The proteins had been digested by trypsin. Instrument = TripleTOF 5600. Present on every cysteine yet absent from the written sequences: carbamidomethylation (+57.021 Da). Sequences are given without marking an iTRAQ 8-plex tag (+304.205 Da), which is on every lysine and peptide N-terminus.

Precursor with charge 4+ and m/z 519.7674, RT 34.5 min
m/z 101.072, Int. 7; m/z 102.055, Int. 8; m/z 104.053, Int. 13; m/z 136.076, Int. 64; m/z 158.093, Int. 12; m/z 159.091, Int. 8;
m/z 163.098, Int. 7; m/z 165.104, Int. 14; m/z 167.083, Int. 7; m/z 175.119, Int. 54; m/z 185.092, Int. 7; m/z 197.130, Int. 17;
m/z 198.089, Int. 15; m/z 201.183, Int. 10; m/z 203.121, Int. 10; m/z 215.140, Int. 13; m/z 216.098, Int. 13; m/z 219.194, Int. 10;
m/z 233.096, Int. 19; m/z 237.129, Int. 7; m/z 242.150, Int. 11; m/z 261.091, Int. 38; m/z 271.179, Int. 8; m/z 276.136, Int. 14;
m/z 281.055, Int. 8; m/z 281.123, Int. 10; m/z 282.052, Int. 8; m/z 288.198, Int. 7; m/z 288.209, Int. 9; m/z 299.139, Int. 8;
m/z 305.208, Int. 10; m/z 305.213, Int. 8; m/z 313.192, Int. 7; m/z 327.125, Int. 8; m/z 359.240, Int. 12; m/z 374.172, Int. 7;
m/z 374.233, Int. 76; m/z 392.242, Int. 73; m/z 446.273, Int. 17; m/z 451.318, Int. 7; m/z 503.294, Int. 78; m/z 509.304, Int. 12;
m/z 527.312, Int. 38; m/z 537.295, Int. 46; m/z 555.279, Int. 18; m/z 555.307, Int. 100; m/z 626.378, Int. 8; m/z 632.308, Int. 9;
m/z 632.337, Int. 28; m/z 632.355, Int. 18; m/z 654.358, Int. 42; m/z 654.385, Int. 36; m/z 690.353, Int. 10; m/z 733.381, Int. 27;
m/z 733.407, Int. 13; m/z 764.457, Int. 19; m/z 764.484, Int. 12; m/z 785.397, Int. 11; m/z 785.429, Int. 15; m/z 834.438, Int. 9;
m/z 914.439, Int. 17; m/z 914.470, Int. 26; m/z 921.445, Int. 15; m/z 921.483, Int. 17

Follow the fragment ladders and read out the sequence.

The precursor has m/z 519.7674 and charge 4+, which gives a neutral mass of 2075.040 Da.

Starting from water plus a proton (19.018), the y series reads from the C-terminus:
y1 175.119: +156.101 = R
y2 288.198: +113.079 = L/I
y3 359.240: +71.042 = A
y4 446.273: +87.033 = S
y5 503.294: +57.021 = G
y6 632.337: +129.043 = E
y7 733.381: +101.044 = T
y8 834.438: +101.057 = T
From the end of the y ladder to the whole peptide (MH+): 1241.61 = residues left unassigned

Reading from the N-terminal end, the b series starts at a proton (1.007):
b1 392.242: +391.235 = S with the terminal +304.21
b2 555.307: +163.065 = Y
b3 654.385: +99.078 = V
b4 785.429: +131.044 = M
b5 914.470: +129.041 = E

The complement of y 834.438 lies 328.15 from b 914.470: residues left unassigned

Combined: SYVME[328.15]TTEGSALR. These steps give only the mass of each gap. Any L could be I.

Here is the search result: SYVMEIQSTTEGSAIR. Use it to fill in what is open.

328.15: IQS, 328.175 by calculation
The peptide's calculated mass is 2075.051 Da.

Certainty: 0.99
Fragment matches:
555.31,b2
503.29,y5
392.24,b1
136.08,imm. Y
175.12,y1
537.30,b2-H2O
261.09,internal-ME
527.31,a2
654.39,b3
632.34,y6
733.38,y7
914.47,b5
233.10,internal-ME-CO
446.27,y4
785.43,b4
198.09,internal-QS-H2O
104.05,imm. M
216.10,internal-QS
359.24,y3
158.09,y1-NH3
242.15,internal-IQ
834.44,y8
271.18,y2-NH3
305.21,cleaved tag
102.06,imm. E
626.38,a3
374.17,internal-MEI
288.20,y2
101.07,imm. Q